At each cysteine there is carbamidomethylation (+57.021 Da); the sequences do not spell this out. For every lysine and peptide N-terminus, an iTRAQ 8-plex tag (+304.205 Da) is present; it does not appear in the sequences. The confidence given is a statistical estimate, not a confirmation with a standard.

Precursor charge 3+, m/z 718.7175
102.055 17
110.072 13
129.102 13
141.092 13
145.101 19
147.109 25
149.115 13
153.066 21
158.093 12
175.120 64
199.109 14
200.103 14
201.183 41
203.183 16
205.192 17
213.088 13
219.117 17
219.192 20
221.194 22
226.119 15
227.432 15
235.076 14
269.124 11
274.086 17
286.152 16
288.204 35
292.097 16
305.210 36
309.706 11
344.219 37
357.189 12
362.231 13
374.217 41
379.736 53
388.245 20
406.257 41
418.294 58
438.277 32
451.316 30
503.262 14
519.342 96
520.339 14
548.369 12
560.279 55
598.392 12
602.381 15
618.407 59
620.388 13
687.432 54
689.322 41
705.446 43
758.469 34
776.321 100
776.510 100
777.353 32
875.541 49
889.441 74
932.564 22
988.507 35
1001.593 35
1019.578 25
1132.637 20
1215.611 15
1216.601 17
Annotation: 175.120 = y1, 374.217 = y3, 503.262 = y4, 560.279 = y5, 689.322 = y6, 889.441 = y8, 988.507 = y9, 406.257 = b1, 519.342 = b2, 618.407 = b3, 705.446 = b4, 875.541 = b6, 932.564 = b7, 158.093 = y1-NH3, 286.152 = y2-NH3, 357.189 = y3-NH3, 687.432 = b4-H2O, 758.469 = b5-H2O, 1001.593 = b8-H2O, 200.103 = internal-AQ, 235.076 = internal-SM[Oxidation], 274.086 = internal-GSM[Oxidation]-H2O, 292.097 = internal-GSM[Oxidation], 102.055 = immonium E
Assignment: TLVSAVGSM[Oxidation]VLSEGEAQR - 0.99
Mods: oxidation on M9; Chemical formula: C83[13C]7H156N25[15N]O32S; Theoretical neutral mass: 2153.1305 Da; Share of listed intensity explained: 46%; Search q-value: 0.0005; From protein: Ribosome-binding protein 1 (RRBP1, A0A452FQ35); Species: Capra hircus; Stretches of unproven order: A5-V6, S8-M9, L11-S12, A16-Q17

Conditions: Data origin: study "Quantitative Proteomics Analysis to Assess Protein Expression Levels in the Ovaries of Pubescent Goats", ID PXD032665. Material from Capra hircus was analysed. Conditions of this sample: strain: Anhui white goat; material: ovary; itraq mix: prepubertal and pubertal ovaries. Digested with trypsin. The data come from Q Exactive HF.